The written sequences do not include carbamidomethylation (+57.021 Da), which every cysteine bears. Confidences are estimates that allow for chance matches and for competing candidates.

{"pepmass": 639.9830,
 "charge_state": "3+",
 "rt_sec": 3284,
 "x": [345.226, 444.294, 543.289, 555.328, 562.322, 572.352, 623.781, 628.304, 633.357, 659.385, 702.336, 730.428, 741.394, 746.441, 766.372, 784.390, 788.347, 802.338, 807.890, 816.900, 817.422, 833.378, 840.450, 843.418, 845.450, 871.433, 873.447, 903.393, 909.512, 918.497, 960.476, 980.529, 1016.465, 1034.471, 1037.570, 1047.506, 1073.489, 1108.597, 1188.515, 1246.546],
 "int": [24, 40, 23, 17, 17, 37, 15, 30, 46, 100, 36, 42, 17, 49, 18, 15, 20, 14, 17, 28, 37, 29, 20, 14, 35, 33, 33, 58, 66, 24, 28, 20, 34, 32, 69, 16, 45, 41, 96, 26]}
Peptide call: GDLTRPSGSSDDASQVLGR
P(correct): 99%
Other contenders: none in contention
PTMs: none | Molecular formula: C76H128N26O32 | Monoisotopic mass: 1916.9188 Da | Precursor error: +4.4 ppm | Backbone bonds with an ion: 13 of 18 | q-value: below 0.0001 | Protein: Proline-rich protein (BN1205_087290, B9QPW5) | Position in protein: 183-201 | Protein's organism: Toxoplasma gondii | Observed mass: 1916.927 Da
Identified fragments: y3 345.226; y4 444.294; b5 543.289; y5-NH3 555.328; y5 572.352; y6 659.385; y7 730.428; y15²⁺ 766.372; b8 784.390; y16-H2O²⁺ 807.890; y16²⁺ 816.900; y8 845.450; b9 871.433; y17²⁺ 873.447; y9 960.476; y10 1047.506; b11 1073.489; b12 1188.515
Probably mixed in: ATAGAYIASQTVK (2+, m/z 640.84): y5 562.322; y6 633.357; y7 746.441; y10 1037.570; y11 1108.597

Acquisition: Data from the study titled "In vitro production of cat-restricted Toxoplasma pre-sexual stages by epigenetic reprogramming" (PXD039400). Organisms in this study: Homo sapiens and Toxoplasma gondii RH. The sample: strain: RH AP2XII-1 mAID / AP2XI-2 mAID; material: infected human foreskin fibroblast cells; genotype: AP2XII-1 and AP2XI-2 conditional double knockdown (auxin-inducible degron); treatment: indole-3-acetic acid (AP2 depletion); time: 48 h; medium: DMEM with 10% fetal bovine serum. Protease used: trypsin. MS instrument: Q Exactive HF.